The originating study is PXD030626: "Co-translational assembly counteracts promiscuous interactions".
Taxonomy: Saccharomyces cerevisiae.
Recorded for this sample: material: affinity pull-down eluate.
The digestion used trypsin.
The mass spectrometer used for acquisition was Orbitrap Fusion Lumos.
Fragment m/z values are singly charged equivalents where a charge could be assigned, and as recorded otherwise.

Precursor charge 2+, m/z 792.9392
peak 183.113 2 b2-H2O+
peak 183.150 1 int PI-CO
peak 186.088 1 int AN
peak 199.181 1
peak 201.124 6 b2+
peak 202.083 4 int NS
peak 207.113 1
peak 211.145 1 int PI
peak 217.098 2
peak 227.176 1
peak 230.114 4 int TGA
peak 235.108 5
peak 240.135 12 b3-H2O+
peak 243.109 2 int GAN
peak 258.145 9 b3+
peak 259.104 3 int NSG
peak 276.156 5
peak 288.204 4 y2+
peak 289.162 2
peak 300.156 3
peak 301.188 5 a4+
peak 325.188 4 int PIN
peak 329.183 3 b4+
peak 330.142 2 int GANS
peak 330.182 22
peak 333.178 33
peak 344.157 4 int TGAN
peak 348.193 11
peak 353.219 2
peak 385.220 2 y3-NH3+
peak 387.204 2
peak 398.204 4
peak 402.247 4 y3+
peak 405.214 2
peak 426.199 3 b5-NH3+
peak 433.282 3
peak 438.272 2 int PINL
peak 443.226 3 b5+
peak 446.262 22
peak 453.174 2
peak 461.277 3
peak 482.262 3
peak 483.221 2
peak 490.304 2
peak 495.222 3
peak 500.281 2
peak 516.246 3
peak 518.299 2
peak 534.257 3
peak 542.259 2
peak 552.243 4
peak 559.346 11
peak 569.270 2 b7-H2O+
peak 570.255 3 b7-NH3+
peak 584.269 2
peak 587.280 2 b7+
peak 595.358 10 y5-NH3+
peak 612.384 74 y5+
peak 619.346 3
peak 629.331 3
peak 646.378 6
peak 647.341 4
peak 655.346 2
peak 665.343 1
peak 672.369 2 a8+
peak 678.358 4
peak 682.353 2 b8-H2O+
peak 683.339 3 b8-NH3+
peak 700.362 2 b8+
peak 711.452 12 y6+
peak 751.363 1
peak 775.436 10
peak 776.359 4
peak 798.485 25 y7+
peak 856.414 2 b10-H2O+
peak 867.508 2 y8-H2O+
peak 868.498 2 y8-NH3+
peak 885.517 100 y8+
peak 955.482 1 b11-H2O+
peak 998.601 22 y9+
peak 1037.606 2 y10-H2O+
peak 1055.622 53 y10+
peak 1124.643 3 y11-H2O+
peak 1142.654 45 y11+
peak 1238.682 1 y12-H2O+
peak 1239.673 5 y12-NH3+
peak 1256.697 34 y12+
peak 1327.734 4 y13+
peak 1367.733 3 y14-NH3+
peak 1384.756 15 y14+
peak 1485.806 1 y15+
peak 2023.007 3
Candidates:
1. VTGANSGISSVPINLR [99%]
Elemental formula: C67H117N21O23
Calculated mass: 1583.8631 Da
Backbone bonds with an ion: 13 of 15
Protein: Vacuolar protein sorting-associated protein 1 (VPS1, P21576)
Position in protein: 150-165
Precursor neutral mass: 1583.864 Da
Order not fixed by the main ion series: P12-I13, L15-R16